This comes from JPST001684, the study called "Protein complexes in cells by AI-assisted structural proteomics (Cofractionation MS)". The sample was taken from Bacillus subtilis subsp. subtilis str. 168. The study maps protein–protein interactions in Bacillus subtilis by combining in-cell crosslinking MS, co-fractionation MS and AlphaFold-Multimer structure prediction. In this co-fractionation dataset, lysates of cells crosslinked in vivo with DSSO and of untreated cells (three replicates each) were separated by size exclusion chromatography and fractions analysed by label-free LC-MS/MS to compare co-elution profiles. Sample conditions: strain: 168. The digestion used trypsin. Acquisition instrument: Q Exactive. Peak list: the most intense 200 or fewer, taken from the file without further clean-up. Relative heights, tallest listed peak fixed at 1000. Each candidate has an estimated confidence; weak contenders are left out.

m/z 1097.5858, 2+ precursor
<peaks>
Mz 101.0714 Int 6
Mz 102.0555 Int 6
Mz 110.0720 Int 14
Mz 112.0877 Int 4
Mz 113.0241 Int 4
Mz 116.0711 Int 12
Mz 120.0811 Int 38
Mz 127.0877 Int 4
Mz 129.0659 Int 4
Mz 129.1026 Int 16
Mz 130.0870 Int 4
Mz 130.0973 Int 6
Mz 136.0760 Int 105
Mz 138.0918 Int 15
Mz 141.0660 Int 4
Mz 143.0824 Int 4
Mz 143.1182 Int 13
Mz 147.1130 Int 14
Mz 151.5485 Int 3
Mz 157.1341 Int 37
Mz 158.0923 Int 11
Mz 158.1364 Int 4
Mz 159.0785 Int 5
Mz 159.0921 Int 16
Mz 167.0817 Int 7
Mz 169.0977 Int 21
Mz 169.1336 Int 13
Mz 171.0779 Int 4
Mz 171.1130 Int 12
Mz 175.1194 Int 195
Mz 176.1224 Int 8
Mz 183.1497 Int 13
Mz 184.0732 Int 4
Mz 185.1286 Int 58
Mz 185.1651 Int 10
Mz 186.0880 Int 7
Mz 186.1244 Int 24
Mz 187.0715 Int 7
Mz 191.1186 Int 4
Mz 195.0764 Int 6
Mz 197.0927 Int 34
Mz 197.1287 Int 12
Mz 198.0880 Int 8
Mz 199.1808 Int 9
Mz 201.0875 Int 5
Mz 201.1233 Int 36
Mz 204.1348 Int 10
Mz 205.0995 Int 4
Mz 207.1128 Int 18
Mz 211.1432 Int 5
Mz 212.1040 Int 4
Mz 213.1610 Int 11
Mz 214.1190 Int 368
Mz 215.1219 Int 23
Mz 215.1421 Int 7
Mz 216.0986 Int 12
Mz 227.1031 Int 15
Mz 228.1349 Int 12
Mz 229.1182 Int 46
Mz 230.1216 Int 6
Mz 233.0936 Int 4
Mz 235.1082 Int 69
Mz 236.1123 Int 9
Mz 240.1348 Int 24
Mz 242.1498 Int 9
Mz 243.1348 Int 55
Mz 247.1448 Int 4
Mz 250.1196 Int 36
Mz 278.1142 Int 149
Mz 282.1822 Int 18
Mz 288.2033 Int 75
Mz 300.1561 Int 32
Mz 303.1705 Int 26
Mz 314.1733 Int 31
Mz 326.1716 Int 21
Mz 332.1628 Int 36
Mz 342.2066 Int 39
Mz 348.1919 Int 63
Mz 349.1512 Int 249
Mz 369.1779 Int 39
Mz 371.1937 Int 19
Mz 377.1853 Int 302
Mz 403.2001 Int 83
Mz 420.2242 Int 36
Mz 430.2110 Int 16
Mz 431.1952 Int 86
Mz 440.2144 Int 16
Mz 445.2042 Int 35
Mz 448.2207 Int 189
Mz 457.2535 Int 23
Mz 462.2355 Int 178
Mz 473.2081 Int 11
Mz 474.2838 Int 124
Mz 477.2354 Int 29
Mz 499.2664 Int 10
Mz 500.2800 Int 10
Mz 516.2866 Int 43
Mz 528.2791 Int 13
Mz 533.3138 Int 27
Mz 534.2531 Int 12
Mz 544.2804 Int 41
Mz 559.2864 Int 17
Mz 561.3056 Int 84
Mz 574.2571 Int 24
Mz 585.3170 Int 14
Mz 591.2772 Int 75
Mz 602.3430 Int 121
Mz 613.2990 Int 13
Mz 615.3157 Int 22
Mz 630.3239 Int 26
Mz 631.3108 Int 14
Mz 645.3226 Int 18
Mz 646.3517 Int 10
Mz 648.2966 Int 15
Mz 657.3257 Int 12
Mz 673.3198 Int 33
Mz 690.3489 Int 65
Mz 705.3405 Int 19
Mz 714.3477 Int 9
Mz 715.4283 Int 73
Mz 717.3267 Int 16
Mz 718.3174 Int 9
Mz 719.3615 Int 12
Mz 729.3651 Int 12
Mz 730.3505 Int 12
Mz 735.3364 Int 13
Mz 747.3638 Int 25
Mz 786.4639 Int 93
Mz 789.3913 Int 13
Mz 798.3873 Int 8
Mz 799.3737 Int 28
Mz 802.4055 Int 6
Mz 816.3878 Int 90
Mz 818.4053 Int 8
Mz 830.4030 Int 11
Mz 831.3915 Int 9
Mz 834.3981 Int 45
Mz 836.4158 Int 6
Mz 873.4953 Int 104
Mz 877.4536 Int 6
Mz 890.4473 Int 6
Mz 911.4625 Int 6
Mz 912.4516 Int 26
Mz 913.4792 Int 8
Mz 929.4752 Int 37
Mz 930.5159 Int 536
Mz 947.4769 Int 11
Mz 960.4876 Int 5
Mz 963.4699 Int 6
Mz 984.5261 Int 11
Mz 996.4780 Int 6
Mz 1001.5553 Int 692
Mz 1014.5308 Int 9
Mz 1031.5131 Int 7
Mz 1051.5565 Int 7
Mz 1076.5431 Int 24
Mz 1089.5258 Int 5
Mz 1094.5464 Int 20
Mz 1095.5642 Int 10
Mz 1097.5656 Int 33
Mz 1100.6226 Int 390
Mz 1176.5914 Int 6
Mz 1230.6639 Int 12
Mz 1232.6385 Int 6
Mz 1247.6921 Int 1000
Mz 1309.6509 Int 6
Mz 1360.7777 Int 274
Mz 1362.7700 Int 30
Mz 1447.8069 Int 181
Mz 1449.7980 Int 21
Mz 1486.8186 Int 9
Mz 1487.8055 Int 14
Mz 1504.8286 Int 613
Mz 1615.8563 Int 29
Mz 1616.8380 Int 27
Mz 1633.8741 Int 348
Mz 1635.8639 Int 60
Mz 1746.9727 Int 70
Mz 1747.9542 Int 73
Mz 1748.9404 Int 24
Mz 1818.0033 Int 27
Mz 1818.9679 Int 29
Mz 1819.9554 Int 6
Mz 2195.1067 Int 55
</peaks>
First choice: VNYALEGSIFVAGSAIQWLR (99%)
Molecular formula: C102H156N26O28
Calculated monoisotopic mass: 2193.1582 Da
Mass error: -0.5 ppm
Intensity explained: 83%
Source protein: Glycerol kinase (glpK, P18157)
Position in protein: 297-316
Organism: Bacillus subtilis
Neutral mass: 2193.157 Da
Order taken from the database: V1-N2
Fragment assignments:
101.0714: imm(Q)
102.0555: imm(E)
112.0877: imm(R-NH3)
120.0811: imm(F)
129.0659: internal AG
136.0760: imm(Y)
141.0660: internal SA-H2O
143.1182: internal VA-CO
157.1341: internal AL-CO
158.0923: y1-NH3
158.1364: internal AL-CO iso1
159.0785: internal SA
159.0921: imm(W)
171.1130: internal VA
175.1194: y1
176.1224: y1 iso1
185.1286: internal AL
186.1244: a2
187.0715: internal EG
197.0927: b2-NH3
198.0880: internal AGS-H2O
201.1233: internal SI
207.1128: internal YA-CO
214.1190: b2
215.1219: b2 iso1
216.0986: internal AGS
228.1349: internal VAG
235.1082: internal YA
236.1123: internal YA iso1
242.1498: internal IQ
243.1348: internal LE
247.1448: internal FV
250.1196: internal NY-CO
278.1142: internal NY
288.2033: y2
300.1561: internal LEG
314.1733: internal ALE
348.1919: internal YAL
349.1512: internal NYA
371.1937: internal ALEG
377.1853: b3
420.2242: a4
430.2110: b4-H2O
431.1952: b4-NH3
448.2207: b4
457.2535: y3-NH3
462.2355: internal NYAL
474.2838: y3
477.2354: internal YALE
499.2664: internal AIQW
544.2804: b5-NH3
561.3056: b5
585.3170: y4-NH3
602.3430: y4
673.3198: b6-NH3
690.3489: b6
715.4283: y5
729.3651: b7-H2O
747.3638: b7
786.4639: y6
816.3878: b8-H2O
834.3981: b8
873.4953: y7
929.4752: b9-H2O
930.5159: y8
947.4769: b9
984.5261: y9-NH3
1001.5553: y9
1076.5431: b10-H2O
1094.5464: b10
1100.6226: y10
1176.5914: b11-NH3
1230.6639: y11-NH3
1247.6921: y11
1360.7777: y12
1447.8069: y13
1486.8186: y14-H2O
1487.8055: y14-NH3
1504.8286: y14
1615.8563: y15-H2O
1616.8380: y15-NH3
1633.8741: y15
1746.9727: y16
1818.0033: y17